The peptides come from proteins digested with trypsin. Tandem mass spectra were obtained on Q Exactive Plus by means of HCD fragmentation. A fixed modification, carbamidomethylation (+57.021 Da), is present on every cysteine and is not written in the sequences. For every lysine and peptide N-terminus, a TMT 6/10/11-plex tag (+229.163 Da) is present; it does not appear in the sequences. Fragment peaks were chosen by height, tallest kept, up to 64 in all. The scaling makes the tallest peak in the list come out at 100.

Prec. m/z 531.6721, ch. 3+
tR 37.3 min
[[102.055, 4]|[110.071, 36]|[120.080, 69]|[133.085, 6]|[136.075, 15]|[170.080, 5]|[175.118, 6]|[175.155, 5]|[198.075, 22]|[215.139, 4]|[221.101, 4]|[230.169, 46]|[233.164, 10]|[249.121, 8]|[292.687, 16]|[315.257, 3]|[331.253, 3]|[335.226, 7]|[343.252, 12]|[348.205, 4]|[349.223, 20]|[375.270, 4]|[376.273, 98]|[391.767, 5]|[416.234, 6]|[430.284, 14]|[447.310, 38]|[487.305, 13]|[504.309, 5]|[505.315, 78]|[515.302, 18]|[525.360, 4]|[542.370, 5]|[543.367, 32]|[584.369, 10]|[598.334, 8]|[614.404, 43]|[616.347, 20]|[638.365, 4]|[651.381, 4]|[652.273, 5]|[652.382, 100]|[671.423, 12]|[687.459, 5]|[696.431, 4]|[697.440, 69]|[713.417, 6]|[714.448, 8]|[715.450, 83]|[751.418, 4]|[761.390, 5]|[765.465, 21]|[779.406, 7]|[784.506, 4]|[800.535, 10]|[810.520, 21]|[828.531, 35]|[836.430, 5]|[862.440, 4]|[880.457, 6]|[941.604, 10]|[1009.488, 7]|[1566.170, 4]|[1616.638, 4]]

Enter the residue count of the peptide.
It contains 10 residues.

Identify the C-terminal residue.
The residue is lysine (K).

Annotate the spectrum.
376.273 y1+ +K
505.315 y2+ +E
652.382 y3+ +F
765.465 y4+ +L
343.252 b1+ +I
430.284 b2+ +S
543.367 b3+ +L
614.404 b4+ +A
715.450 b5+ +T
828.531 b6+ +L
487.305 y2-H2O+
525.360 b3-H2O+
697.440 b5-H2O+
810.520 b6-H2O+
315.257 a1+
687.459 a5+
800.535 a6+
215.139 int TL
102.055 Imm-E
120.080 Imm-F
230.169 whole tag

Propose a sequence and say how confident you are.
ISLATLLFEK
Probability correct: 0.99
Looks chimeric with: DAVTYTEHAK [z=3] - b2+ 416.234, y2+ 447.310, b3+ 515.302, y3+ 584.369, b4+ 616.347, b5+ 779.406, b6+ 880.457